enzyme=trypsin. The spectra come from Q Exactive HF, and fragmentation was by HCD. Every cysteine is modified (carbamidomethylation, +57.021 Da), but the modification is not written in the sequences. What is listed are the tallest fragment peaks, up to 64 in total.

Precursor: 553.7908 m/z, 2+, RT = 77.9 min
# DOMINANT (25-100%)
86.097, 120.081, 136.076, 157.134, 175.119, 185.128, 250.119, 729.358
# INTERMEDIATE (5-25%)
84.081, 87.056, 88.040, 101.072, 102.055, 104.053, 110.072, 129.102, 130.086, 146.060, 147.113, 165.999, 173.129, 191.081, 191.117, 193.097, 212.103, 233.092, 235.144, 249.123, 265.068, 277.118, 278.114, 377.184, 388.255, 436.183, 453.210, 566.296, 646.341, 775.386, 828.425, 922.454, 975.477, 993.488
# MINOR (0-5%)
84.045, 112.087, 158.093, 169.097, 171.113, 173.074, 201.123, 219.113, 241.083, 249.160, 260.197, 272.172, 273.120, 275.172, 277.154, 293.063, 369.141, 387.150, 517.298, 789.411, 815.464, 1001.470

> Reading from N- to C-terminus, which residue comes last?
K = lysine.

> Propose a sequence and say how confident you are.
IAFEEEQLK (99%)

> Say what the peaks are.
m/z 147.11: y1
m/z 260.20: y2
m/z 388.26: y3
m/z 517.30: y4
m/z 646.34: y5
m/z 775.39: y6
m/z 922.45: y7
m/z 993.49: y8
m/z 185.13: b2
m/z 129.10: y1-H2O
m/z 130.09: y1-NH3
m/z 975.48: y8-H2O
m/z 157.13: a2
m/z 191.12: internal AF-CO
m/z 219.11: internal AF
m/z 249.12: internal FE-CO
m/z 277.12: internal FE
m/z 369.14: internal EEQ-H2O
m/z 387.15: internal EEQ
m/z 84.05: E-H2O immonium
m/z 84.08: K-NH3 immonium
m/z 86.10: L/I immonium
m/z 101.07: Q immonium
m/z 102.06: E immonium
m/z 120.08: F immonium